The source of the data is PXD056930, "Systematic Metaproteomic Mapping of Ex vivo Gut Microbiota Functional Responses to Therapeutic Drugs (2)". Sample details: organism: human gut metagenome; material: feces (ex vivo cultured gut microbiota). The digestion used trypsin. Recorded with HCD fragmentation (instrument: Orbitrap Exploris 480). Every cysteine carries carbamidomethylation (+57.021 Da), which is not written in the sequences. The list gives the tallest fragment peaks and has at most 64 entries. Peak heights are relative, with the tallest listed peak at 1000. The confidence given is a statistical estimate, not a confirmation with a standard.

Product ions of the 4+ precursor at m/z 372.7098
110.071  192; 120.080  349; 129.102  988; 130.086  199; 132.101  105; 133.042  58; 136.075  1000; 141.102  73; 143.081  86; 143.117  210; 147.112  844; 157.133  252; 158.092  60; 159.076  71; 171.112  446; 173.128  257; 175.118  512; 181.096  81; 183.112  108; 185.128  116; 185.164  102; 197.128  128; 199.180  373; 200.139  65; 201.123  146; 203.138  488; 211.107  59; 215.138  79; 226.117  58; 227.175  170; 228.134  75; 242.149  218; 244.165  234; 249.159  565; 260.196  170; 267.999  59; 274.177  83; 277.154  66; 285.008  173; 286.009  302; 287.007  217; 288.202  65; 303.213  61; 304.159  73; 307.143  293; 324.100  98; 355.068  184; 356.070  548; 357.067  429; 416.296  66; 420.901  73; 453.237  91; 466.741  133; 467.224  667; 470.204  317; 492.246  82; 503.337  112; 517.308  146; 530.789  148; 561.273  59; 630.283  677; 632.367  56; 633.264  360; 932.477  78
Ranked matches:
- LNSLKGENESLKR | highly likely, 90%
PTMs: none | Mass error: -0.2 ppm | Matched intensity: 9% | Cleavages seen: 7 of 12 | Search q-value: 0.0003
What each peak is:
- y1, 175.12
- y2, 303.21
- y3, 416.30
- y5, 632.37
- y8, 932.48
- y8++, 466.74
- y9++, 530.79
- y11+++, 420.90
- b2, 228.13
- y1-NH3, 158.09
- b2-NH3, 211.11
- a2, 200.14